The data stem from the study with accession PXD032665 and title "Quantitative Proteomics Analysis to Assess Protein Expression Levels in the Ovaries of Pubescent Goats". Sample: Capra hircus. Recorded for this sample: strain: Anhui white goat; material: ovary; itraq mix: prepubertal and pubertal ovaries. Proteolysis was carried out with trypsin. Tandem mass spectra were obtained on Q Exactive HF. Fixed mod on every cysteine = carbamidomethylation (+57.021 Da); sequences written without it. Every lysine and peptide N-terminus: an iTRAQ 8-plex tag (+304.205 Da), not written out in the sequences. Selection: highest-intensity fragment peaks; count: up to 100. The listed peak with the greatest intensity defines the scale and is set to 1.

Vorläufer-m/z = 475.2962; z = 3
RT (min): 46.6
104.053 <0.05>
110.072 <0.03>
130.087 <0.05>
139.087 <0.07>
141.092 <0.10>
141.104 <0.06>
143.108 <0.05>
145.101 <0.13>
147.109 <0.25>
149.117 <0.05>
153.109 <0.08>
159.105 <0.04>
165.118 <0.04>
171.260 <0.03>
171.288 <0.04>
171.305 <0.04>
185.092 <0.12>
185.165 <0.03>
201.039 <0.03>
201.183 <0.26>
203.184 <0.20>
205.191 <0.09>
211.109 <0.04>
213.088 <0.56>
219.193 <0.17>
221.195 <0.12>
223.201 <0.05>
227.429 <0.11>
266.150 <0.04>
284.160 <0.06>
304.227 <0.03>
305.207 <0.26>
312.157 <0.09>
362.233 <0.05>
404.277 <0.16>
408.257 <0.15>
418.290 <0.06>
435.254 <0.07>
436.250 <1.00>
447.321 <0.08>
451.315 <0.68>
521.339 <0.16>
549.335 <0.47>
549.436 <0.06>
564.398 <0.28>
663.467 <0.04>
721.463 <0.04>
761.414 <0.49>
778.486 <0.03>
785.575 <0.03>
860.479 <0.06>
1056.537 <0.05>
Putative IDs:
* MLPDVLK: 0.50
* MLPDVIK: 0.50
Mass alone cannot separate the I and L versions.
Assigned peaks (best match):
mz,ion
104.053,Imm-M
185.092,PD-CO internal
213.088,PD internal
408.257,a1
436.250,b1
451.315,y1
521.339,a2
549.335,b2
564.398,y2
663.467,y3
761.414,b4
778.486,y4
860.479,b5